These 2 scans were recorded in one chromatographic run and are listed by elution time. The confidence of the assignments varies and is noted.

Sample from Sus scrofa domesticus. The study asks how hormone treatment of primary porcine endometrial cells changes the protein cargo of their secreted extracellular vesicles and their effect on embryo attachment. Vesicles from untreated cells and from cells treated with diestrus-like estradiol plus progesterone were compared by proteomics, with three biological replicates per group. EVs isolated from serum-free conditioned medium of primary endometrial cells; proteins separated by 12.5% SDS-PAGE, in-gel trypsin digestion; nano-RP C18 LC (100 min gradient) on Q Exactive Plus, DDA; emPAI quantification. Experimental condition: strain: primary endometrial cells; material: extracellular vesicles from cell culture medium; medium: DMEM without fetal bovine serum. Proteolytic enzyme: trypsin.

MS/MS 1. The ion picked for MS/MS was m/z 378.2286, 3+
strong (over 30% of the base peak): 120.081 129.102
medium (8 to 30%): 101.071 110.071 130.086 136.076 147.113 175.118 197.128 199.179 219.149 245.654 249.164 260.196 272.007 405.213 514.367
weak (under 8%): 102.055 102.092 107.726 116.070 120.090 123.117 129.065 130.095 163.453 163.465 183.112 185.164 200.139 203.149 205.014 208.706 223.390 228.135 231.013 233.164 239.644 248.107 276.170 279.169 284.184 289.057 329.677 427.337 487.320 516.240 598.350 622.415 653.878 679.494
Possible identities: no confident match

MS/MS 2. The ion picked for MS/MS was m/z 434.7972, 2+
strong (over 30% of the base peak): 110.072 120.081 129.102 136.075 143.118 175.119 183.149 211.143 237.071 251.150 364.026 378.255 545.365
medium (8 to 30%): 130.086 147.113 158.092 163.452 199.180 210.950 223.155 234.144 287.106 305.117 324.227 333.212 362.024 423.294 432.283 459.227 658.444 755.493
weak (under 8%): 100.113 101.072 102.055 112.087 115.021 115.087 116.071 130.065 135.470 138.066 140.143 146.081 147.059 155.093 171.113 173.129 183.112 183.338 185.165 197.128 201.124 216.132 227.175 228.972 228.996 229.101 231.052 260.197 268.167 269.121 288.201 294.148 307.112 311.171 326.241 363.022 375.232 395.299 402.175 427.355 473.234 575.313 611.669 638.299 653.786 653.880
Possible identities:
- LLPSVVLK - very low
Peak labels: y1-H2O at 129.102 | y1-NH3 at 130.086 | y1 at 147.113 | a2 at 199.180 | b2 at 227.175 | y2 at 260.197 | b3 at 324.227 | y7(2+) at 378.255 | y5 at 545.365 | y7 at 755.493